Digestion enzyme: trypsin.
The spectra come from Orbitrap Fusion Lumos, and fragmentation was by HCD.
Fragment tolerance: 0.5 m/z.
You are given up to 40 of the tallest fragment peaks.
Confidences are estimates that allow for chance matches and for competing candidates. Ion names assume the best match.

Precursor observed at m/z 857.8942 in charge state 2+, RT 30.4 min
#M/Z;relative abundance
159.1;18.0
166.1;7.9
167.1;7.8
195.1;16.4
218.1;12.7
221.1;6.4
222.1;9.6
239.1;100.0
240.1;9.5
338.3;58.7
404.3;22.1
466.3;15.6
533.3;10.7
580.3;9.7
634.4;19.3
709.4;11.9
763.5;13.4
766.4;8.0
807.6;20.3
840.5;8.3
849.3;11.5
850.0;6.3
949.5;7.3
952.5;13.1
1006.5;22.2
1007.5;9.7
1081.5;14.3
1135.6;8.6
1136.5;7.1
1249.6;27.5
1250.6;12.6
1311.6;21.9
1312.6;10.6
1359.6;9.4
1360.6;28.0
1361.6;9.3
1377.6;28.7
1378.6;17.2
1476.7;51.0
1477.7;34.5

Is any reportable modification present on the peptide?
The answer is no.

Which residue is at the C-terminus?
That is lysine (K).

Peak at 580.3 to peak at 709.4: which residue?
Difference 129.1, in line with glutamate (E) (residue mass 129.0).

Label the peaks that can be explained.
{"y2+ +AK": 218.1, "y3+ +W": 404.3, "y4+ +E": 533.3, "y5+ +T": 634.4, "y6+ +E": 763.5, "y7+ +W": 949.5, "y8+ +G": 1006.5, "y9+ +E": 1135.6, "y10+ +N": 1249.6, "y11+ +Q": 1377.6, "y12+ +V": 1476.7, "y13++ +H": 807.6, "b2+ +TH": 239.1, "b3+ +V": 338.3, "b4+ +Q": 466.3, "b5+ +N": 580.3, "b6+ +E": 709.4, "b7+ +G": 766.4, "b8+ +W": 952.5, "b9+ +E": 1081.5, "b11+ +TE": 1311.6, "y11-H2O+": 1359.6, "y11-NH3+": 1360.6, "b2-H2O+": 221.1, "b2-NH3+": 222.1, "imm(W)": 159.1, "y8+ isotope": 1007.5, "y9+ isotope": 1136.5, "y10+ isotope": 1250.6, "b11+ isotope": 1312.6, "y11-NH3+ isotope": 1361.6, "y11+ isotope": 1378.6, "y12+ isotope": 1477.7}

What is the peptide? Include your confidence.
THVQNEGWETEWAK 99%